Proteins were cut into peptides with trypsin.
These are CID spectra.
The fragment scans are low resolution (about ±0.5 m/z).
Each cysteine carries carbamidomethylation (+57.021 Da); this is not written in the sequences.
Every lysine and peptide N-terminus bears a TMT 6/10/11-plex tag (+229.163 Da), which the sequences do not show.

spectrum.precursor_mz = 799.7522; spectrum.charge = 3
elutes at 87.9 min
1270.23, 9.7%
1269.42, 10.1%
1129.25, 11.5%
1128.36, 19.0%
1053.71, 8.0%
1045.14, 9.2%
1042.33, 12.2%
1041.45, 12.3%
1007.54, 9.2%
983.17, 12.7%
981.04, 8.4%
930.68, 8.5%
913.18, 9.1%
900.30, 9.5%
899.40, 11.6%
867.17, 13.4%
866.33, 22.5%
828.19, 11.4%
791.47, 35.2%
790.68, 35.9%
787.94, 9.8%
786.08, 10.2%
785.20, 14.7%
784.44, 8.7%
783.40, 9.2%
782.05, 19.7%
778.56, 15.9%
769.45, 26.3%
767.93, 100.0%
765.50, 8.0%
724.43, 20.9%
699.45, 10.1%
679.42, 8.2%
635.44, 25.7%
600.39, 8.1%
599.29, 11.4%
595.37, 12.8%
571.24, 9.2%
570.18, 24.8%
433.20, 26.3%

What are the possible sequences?
IQQWQQSPCIAEEHGK [0.99]

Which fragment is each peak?
433.20 = y2, 635.44 = y9^2, 570.18 = y3, 1128.36 = b7, 785.20 = b4 or b11^2, 983.17 = b14^2, 1041.45 = b6, 899.40 = y6, 1129.25 = b7 13C, 828.19 = y5, 599.29 = b3, 1269.42 = y9, 699.45 = y4, 1270.23 = y9 13C, 913.18 = b5

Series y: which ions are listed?
y2, y3, y4, y5, y6 and y9.